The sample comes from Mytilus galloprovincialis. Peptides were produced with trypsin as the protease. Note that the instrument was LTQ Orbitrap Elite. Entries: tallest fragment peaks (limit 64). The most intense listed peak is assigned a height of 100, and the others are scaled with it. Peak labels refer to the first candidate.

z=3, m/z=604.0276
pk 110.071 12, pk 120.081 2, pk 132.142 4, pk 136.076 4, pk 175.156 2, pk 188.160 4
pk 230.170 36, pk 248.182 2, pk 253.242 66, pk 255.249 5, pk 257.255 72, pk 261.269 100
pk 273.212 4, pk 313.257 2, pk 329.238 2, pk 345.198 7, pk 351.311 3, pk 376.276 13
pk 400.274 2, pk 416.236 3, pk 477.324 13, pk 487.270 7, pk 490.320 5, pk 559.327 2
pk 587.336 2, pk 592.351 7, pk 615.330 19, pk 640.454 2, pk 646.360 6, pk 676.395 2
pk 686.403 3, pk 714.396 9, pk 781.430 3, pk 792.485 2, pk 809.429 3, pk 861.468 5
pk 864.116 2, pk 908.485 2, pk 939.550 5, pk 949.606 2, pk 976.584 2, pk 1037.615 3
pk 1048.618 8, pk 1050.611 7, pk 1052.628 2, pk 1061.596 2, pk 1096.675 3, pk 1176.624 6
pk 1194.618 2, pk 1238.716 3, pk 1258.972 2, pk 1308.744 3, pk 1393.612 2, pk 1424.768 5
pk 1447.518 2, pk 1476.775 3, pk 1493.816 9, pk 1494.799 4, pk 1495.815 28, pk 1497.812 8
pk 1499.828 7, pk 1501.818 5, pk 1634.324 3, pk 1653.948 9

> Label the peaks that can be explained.
376.28 -> y1, 477.32 -> y2, 592.35 -> y3, 949.61 -> y4, 1096.68 -> y5, 345.20 -> b1, 416.24 -> b2, 487.27 -> b3, 615.33 -> b4, 714.40 -> b5, 861.47 -> b6, 587.34 -> a4, 686.40 -> a5, 120.08 -> immonium F, 230.17 -> whole tag

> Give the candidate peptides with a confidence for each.
(tmt)-DAAQVFK(tmt)DTK(tmt) (confident)

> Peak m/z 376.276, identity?
Assignment for m/z 376.276: y1, i.e. the last residue (K), charge 1+.